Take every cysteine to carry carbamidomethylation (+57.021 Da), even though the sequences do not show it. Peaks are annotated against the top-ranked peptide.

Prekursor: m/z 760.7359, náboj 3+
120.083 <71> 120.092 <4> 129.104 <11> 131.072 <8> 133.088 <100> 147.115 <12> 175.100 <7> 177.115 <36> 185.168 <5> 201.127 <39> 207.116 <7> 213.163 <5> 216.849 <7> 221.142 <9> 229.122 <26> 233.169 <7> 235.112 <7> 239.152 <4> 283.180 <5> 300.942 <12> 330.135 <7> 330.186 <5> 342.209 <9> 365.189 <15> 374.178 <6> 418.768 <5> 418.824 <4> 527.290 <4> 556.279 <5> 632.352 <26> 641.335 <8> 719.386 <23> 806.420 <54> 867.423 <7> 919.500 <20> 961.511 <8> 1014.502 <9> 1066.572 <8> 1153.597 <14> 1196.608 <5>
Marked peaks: y1 +K = 147.12; y3 +SM = 365.19; y6 +PAV = 632.35; y7 +S = 719.39; y8 +S = 806.42; y9 +L = 919.50; y10 +F = 1066.57; y11 +S = 1153.60; b2 +DI = 229.12; b3 +L = 342.21; b5 +GQ = 527.29; b6 +N = 641.34; b9 +PEF = 1014.50; y1-H2O = 129.10; b11-H2O = 1196.61; a2 = 201.13; internal-SF-CO = 207.12; internal-SF = 235.11; internal-PEF = 374.18; F immonium = 120.08
Proposed peptide: DILGQNPEFISFLSSPAVSMK (confidence 0.99)
Mods: none | Precursor error: +15.4 ppm | Share of listed intensity explained: 60% | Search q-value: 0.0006 | From protein: ATP synthase subunit delta (atpH, A0A1D2JXZ1) | Protein positions: 37-57 | Protein's organism: Brochothrix thermosphacta | Neutral mass: 2279.186 Da | Residues the ladder does not order: D1-I2, G4-Q5, P7-F9, P16-V18, S19-M20

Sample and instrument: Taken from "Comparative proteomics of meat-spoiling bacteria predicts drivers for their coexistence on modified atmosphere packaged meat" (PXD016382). The proteins had been digested by trypsin. Fragmentation was carried out by HCD, with Q Exactive HF-X as the instrument.